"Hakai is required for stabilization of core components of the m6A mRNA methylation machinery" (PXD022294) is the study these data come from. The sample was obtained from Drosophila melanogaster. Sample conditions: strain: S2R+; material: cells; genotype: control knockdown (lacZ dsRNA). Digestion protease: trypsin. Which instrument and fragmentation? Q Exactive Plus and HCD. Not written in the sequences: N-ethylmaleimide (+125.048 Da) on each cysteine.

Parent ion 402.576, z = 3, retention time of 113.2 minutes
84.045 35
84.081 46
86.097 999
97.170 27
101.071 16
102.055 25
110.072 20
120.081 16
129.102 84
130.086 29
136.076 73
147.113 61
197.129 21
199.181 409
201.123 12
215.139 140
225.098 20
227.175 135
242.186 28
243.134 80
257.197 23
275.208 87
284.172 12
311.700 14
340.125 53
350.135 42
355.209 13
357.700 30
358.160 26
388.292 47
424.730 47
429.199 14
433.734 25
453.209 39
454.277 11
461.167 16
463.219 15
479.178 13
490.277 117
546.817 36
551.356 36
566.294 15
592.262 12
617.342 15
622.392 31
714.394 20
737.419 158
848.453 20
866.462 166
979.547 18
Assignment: LLLEDAYIKK
Reliability: 0.99
Alternative assignments: none
Elemental formula: C57H96N12O16
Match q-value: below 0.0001
Species: Drosophila melanogaster
Assignments:
* 147.113 = y1
* 275.208 = y2
* 388.292 = y3
* 551.356 = y4
* 622.392 = y5
* 311.700 = y5^2
* 737.419 = y6
* 866.462 = y7
* 433.734 = y7^2
* 979.547 = y8
* 490.277 = y8^2
* 546.817 = y9^2
* 227.175 = b2
* 129.102 = y1-H2O
* 130.086 = y1-NH3
* 257.197 = y2-H2O
* 848.453 = y7-H2O
* 424.730 = y7-H2O^2
* 199.181 = a2
* 215.139 = internal LE-CO
* 242.186 = internal IK
* 243.134 = internal LE
* 350.135 = internal DAY
* 358.160 = internal LED
* 429.199 = internal LEDA
* 463.219 = internal DAYI
* 479.178 = internal EDAY
* 84.045 = imm E-H2O
* 84.081 = imm K-NH3
* 86.097 = imm L/I
* 102.055 = imm E
* 136.076 = imm Y